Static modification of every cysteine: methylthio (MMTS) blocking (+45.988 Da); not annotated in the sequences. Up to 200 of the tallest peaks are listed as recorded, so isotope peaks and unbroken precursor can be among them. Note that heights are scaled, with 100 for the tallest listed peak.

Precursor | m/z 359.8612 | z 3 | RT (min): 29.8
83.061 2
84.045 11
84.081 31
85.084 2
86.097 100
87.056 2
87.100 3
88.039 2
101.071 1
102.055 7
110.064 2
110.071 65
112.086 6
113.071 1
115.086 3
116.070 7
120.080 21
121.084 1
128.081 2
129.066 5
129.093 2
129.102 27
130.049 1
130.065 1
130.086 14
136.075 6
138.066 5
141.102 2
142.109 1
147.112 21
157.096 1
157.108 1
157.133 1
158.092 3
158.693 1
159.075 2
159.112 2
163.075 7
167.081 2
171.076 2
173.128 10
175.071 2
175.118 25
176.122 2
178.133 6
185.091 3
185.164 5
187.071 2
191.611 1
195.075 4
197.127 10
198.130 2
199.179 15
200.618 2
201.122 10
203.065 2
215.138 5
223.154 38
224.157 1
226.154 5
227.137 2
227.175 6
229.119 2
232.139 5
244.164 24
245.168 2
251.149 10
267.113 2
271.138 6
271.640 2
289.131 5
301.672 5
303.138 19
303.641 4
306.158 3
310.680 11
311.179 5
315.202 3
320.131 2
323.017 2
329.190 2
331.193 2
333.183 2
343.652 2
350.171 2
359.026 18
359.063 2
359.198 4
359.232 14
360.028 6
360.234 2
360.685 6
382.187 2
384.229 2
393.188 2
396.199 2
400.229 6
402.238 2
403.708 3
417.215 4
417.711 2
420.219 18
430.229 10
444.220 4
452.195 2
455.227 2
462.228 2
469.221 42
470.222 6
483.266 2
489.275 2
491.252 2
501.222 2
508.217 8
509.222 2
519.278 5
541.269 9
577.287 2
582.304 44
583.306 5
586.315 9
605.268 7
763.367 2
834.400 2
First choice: RKDTFDAPK (confidence 0.90)
Modifications: none
Chemical formula: C47H76N14O15
Share of listed intensity explained: 21%
Bonds covered: 6 of 8
Protein: mRNA-binding protein PUF2 (PUF2, Q12221)
Position in protein: 544-552
Species: Saccharomyces cerevisiae
Precursor neutral mass: 1076.562 Da
Residues whose order the peaks leave open: R1-D3
Assignments:
147.11	y1
244.16	y2
315.20	y3
430.23	y4
577.29	y5
400.23	b3
200.62	b3^2
763.37	b6
382.19	b6^2
834.40	b7
417.71	b7^2
129.10	y1-18
130.09	y1-17
226.15	y2-18
227.14	y2-17
191.61	b3-18^2
483.27	b4-18
84.08	imm. K-17
88.04	imm. D
112.09	imm. R-17
120.08	imm. F
85.08	imm. K-17 isotope
121.08	imm. F isotope
245.17	y2 isotope

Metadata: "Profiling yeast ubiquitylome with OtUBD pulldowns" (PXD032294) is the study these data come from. Species of origin: Saccharomyces cerevisiae. The sample: material: whole cell lysate, affinity pulldown eluate; medium: YPD; time: mid-exponential phase. The digesting enzyme was trypsin. Tandem mass spectra were obtained on Q Exactive.